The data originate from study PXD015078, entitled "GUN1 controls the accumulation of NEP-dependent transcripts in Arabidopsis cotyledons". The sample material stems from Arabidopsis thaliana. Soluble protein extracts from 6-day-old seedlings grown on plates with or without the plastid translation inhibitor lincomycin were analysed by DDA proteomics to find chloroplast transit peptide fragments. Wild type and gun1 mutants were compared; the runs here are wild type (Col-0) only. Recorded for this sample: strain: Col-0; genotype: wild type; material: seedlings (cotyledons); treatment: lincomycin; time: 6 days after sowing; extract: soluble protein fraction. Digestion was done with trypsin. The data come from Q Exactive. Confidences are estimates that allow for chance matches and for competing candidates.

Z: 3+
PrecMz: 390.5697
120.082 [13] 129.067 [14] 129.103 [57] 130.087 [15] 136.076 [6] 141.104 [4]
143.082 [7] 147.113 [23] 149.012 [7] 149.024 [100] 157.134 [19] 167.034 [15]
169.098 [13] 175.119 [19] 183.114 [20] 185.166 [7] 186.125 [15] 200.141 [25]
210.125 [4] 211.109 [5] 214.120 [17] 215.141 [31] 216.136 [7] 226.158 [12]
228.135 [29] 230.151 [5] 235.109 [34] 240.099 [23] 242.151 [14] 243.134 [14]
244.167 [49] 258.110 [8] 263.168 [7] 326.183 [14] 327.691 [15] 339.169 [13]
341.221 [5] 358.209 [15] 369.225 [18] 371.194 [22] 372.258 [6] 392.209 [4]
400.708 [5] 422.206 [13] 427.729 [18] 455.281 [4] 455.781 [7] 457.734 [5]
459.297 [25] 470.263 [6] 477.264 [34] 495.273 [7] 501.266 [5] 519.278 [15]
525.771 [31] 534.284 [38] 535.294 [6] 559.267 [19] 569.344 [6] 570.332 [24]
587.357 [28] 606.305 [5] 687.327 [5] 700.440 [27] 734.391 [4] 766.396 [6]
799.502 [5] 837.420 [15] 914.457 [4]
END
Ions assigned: {"129.103": "y1-H2O", "130.087": "y1-NH3", "147.113": "y1", "215.141": "a2", "226.158": "y2-H2O", "230.151": "y4²⁺", "243.134": "b2", "244.167": "y2", "341.221": "internal-QVI", "371.194": "b3", "372.258": "y3", "455.281": "y8-H2O²⁺", "459.297": "y4", "470.263": "b4", "569.344": "y5-H2O", "570.332": "y5-NH3", "587.357": "y5", "700.440": "y6", "799.502": "y7"}
First choice: IEQVIQSKPK
How sure: secure, 99%
Elemental formula: C52H92N14O16
Theoretical neutral mass: 1168.6816 Da
Mass error: +4.9 ppm
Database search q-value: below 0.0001
Neutral mass: 1168.687 Da
Stretches of unproven order: I1-E2